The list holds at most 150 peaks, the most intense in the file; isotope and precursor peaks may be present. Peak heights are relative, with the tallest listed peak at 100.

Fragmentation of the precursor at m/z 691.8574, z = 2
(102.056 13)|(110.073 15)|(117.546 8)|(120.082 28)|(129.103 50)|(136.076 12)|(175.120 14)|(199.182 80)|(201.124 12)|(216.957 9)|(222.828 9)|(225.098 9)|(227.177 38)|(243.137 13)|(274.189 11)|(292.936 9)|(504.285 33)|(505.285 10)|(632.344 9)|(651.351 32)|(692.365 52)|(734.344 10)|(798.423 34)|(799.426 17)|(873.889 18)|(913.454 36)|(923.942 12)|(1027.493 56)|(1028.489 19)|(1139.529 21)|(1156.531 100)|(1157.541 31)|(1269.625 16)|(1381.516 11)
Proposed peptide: ILENDFFTEVR [high, 99%]
Formula: C63H95N15O20; Calculated monoisotopic mass: 1381.6878 Da; Precursor mass error: +9.0 ppm; Share of listed intensity explained: 69%; Bonds covered: 9 of 10; Protein match: O-acetyl-ADP-ribose deacetylase (GFC01_14830, A0A6N7IUC8); Measured neutral mass: 1381.700 Da; Peptide ends: one end was not made by the enzyme; Stretches of unproven order: T8-E9
Marked peaks: 102.056 imm. E, 120.082 imm. F, 175.120 y_1, 199.182 a_2, 227.177 b_2, 243.137 internal LE, 274.189 y_2, 504.285 y_4, 505.285 y_4 isotope, 651.351 y_5, 798.423 y_6, 799.426 y_6 isotope, 913.454 y_7, 1027.493 y_8, 1028.489 y_8 isotope, 1156.531 y_9, 1157.541 y_9 isotope, 1269.625 y_10

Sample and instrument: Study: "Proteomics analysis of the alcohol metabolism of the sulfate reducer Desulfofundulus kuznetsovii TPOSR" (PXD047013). The sample under study is from Desulfofundulus sp. TPOSR. Enzyme: trypsin. Instrument: Orbitrap Exploris 480 (fragmentation by HCD).